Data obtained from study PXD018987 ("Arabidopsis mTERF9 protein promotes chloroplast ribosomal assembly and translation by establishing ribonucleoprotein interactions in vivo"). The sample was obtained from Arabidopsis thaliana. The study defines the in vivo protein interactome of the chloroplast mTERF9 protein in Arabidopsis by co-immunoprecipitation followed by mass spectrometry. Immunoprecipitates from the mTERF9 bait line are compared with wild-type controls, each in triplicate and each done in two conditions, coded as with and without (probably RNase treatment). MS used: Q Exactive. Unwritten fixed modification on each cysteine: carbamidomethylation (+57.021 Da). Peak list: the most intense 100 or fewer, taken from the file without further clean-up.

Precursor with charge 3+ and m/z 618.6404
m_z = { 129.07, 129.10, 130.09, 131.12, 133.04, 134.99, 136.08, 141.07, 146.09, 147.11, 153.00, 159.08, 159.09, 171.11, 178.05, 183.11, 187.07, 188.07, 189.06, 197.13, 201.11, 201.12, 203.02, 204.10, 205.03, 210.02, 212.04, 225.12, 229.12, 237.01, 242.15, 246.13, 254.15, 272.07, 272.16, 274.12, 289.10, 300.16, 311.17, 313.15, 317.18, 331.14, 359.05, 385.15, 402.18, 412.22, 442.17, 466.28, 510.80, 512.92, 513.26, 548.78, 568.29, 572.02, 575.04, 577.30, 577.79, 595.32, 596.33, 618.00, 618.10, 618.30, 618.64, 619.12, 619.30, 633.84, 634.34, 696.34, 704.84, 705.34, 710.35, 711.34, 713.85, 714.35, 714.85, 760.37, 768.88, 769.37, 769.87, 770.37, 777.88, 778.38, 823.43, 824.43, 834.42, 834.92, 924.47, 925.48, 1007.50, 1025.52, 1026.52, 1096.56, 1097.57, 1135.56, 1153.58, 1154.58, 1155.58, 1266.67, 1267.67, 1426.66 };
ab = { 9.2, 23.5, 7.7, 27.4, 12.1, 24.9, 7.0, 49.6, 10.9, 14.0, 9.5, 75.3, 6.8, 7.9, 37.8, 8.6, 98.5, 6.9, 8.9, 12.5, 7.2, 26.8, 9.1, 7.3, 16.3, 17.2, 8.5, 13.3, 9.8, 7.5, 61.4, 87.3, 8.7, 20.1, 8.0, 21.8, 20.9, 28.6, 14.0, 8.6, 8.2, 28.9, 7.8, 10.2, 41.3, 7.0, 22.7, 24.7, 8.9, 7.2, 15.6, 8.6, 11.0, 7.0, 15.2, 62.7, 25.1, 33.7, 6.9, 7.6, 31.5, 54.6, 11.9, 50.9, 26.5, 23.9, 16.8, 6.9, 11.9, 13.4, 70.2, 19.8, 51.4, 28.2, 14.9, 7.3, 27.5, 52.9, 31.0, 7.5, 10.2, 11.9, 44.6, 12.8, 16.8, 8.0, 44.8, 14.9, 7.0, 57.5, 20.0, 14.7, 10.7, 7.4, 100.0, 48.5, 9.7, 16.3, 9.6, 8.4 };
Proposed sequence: GELQCIGATTIDEYRK [uncertain] or GELQCIGATTLDEYRK [uncertain]
These differ only by I and L, which have the same mass.
Assignments under the best match: 1153.58 y10+; 187.07 b2+; 246.13 int. CI-CO; 159.08 a2+; 710.35 y5+; 577.30 y10++; 242.15 int. LQ; 1025.52 y8+; 769.37 y13-NH3++; 713.85 y12++; 1154.58 y10+ 13C; 924.47 y7+; 823.43 y6+; 402.18 int. LQC; 595.32 y4+; 769.87 y13-NH3++ 13C; 331.14 int. CIG; 300.16 b3+; 714.35 y12++ 13C; 768.88 y13-H2O++; 201.12 int. ID-CO; 577.79 y10++ 13C; 466.28 y3+; 633.84 y11++; 129.10 y1-H2O+; 274.12 int. CI; 289.10 int. QC; 1026.52 y8+ 13C; 711.34 y5+ 13C; 834.42 y14++; 634.34 y11++ 13C; 1266.67 y11+; 513.26 y8++; 714.85 y12++ 13C2; 925.48 y7+ 13C; 1096.56 y9+; 147.11 y1+; 705.34 y12-NH3++; 824.43 y6+ 13C; 133.04 C(cam) immonium; 778.38 y13++ 13C; 618.64 p+++; 568.29 y10-H2O++; 1097.57 y9+ 13C; 777.88 y13++; 229.12 int. ID; 1155.58 y10+ 13C2; 1267.67 y11+ 13C; 129.07 int. GA; 548.78 y9++; 272.16 a3+; 834.92 y14++ 13C; 171.11 int. IG; 130.09 y1-NH3+; 770.37 y13-NH3++ 13C2; 1135.56 y10-H2O+; 136.08 Y immonium; 1007.50 y8-H2O+; 412.22 y6++; 188.07 b2+ 13C; 596.33 y4+ 13C